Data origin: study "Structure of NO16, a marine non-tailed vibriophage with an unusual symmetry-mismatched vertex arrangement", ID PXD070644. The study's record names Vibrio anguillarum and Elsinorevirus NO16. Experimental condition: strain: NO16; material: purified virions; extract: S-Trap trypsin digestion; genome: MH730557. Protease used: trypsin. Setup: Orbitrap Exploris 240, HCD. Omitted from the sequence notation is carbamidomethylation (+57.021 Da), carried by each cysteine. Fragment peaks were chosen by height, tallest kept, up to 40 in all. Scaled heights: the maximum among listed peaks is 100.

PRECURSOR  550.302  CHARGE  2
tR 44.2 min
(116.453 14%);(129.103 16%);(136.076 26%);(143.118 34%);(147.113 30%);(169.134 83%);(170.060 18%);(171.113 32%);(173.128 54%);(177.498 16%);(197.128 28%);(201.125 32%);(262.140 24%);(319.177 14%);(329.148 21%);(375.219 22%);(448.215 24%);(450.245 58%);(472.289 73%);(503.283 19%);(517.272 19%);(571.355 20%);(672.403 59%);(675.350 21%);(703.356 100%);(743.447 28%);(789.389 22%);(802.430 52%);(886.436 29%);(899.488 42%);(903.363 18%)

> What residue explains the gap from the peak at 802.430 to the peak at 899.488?
The residue mass of proline (P) is 97.053, which matches the gap of 97.058.

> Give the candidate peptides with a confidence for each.
LSPVAEQLDK 0.99

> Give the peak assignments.
147.113 y1; 262.140 y2; 503.283 y4; 703.356 y6; 802.430 y7; 899.488 y8; 450.245 y8++; 201.125 b2; 129.103 y1-H2O; 173.128 a2; 143.118 VA-CO internal; 169.134 PV-CO internal; 171.113 VA internal; 197.128 PV internal; 329.148 AEQ internal

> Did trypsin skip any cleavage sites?
Count: 0.

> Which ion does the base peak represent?
For m/z 703.356, the assignment is y6: the last 6 residues (AEQLDK), charge 1+.

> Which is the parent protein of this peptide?
Probable cytosol aminopeptidase (pepA, A0A191W6A9, Vibrio anguillarum), residues 28 to 37.